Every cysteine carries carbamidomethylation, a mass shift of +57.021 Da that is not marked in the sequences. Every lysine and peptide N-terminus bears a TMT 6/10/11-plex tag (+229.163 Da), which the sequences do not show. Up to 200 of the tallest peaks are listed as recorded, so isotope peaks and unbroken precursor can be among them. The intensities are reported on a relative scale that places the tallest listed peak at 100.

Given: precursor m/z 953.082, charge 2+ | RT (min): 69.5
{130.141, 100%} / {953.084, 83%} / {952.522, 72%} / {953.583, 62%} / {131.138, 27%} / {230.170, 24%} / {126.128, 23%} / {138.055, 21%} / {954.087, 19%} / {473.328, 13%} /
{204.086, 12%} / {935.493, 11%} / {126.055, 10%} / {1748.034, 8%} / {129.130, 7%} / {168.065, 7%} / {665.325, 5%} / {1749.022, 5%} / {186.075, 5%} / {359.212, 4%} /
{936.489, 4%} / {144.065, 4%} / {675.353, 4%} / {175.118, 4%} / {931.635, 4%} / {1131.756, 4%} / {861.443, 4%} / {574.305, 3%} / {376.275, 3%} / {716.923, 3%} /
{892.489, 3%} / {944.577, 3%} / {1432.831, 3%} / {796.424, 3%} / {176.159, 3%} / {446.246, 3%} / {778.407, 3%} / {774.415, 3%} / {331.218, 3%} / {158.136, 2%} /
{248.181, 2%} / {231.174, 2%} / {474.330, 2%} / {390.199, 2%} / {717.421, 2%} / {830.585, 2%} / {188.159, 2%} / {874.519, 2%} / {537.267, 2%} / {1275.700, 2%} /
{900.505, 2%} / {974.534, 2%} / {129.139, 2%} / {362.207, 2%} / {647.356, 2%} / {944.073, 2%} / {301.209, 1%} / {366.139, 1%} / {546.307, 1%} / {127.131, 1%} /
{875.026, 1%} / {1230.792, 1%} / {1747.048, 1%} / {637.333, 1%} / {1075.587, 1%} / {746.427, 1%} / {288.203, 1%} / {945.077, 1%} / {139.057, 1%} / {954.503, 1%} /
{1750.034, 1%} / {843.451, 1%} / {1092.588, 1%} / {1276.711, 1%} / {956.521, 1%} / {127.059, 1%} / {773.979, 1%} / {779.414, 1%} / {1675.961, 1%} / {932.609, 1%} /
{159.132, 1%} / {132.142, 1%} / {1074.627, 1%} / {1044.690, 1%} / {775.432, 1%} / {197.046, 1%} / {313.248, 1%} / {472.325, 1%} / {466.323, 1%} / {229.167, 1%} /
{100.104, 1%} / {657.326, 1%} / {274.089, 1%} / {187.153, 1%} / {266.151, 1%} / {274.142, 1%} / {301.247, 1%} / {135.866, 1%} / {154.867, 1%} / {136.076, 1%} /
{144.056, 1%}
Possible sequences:
1) ESQTVSITKPK (prob. 0.99)
Share of listed intensity explained: 65%; Backbone bonds with an ion: 10 of 10; Observed mass: 1904.149 Da
Marked peaks: 376.275 = y1, 473.328 = y2, 830.585 = y3, 931.635 = y4, 1131.756 = y6, 773.979 = y10^2, 359.212 = b1, 446.246 = b2, 574.305 = b3, 675.353 = b4, 774.415 = b5, 861.443 = b6, 974.534 = b7, 1075.587 = b8, 1432.831 = b9, 716.923 = b9^2, 843.451 = b6-18, 956.521 = b7-18, 331.218 = a1, 546.307 = a3, 647.356 = a4, 746.427 = a5, 944.073 = prec-18^2, 944.577 = prec-17^2, 953.084 = prec^2, 230.170 = intact tag, 126.128 = reporter ion, 127.131 = reporter ion, 129.130 = reporter ion, 129.139 = reporter ion, 130.141 = reporter ion, 131.138 = reporter ion, 132.142 = reporter ion+i, 231.174 = intact tag+i, 474.330 = y2+i, 717.421 = b9^2+i, 945.077 = prec-17^2+i, 953.583 = prec^2+i, 954.087 = prec^2+2i

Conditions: Taxon: Equus caballus. Sample conditions: material: saliva; mixed conditions: acute abdominal disease and healthy horses with pooled internal standard. Proteins were digested with trypsin. Tandem mass spectra were obtained on Q Exactive Plus.